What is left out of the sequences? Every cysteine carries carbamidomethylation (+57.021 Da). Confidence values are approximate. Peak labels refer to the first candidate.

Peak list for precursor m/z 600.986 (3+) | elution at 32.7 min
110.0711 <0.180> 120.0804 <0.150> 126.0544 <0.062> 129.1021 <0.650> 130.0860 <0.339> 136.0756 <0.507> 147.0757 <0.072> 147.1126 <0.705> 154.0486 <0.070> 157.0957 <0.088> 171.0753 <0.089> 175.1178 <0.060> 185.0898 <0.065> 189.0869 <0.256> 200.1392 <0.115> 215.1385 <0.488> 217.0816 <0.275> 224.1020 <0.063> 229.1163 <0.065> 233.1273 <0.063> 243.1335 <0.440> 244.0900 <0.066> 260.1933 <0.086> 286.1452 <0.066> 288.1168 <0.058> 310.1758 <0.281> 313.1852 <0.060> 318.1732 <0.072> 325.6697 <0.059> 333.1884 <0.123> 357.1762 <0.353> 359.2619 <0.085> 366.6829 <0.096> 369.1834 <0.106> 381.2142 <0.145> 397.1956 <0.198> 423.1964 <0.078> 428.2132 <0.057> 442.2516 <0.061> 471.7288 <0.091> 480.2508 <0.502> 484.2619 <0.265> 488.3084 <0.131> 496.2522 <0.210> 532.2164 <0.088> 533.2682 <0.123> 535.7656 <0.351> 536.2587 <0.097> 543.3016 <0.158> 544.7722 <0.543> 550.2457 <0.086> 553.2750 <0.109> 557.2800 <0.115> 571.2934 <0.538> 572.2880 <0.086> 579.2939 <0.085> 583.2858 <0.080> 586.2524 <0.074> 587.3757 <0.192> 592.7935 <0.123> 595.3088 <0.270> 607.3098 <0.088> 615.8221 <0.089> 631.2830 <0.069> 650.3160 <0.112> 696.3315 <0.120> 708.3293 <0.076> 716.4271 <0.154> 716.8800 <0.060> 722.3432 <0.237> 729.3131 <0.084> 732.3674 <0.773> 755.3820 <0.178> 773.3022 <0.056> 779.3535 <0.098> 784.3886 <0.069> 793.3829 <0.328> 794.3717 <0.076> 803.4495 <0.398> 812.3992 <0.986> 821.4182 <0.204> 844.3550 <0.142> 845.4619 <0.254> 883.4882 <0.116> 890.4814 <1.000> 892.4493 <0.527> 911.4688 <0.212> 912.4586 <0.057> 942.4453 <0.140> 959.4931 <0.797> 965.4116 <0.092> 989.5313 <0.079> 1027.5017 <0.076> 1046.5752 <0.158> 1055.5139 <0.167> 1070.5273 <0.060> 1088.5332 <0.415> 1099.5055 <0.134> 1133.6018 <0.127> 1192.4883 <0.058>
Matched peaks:
129.1021  y1-18
130.0860  y1-17
147.1126  y1
260.1933  y2
325.6697  b6-18^2
359.2619  y3
369.1834  b7-18^2
428.2132  internal PSGVS
484.2619  b4
488.3084  y4
543.3016  a5
571.2934  b5
587.3757  y5
595.3088  p-17^3
755.3820  b7
803.4495  y7
812.3992  b8
890.4814  y8
911.4688  b9
1046.5752  y10
1133.6018  y11
Top hit: RQAQSPSGVSSEVEVLK (prob. 0.99)
Elemental formula: C75H129N23O28 | Backbone bonds with an ion: 12 of 16 | Observed mass: 1799.936 Da | Order not shown by the fragments: R1-Q4, S11-E12

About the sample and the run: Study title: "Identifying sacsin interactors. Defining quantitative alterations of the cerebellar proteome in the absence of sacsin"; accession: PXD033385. Species listed for the study: Homo sapiens and Mus musculus. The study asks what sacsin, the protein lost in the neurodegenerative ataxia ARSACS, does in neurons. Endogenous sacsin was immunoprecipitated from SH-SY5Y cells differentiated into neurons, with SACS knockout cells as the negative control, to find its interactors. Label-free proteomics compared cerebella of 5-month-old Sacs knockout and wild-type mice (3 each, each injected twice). The sample: strain: C57BL/6; material: cerebellum; genotype: Sacs knockout; extract: whole tissue lysate (8 M urea); method: Orbitrap Exploris 480. Digestion of the proteins employed trypsin. Fragmented using HCD.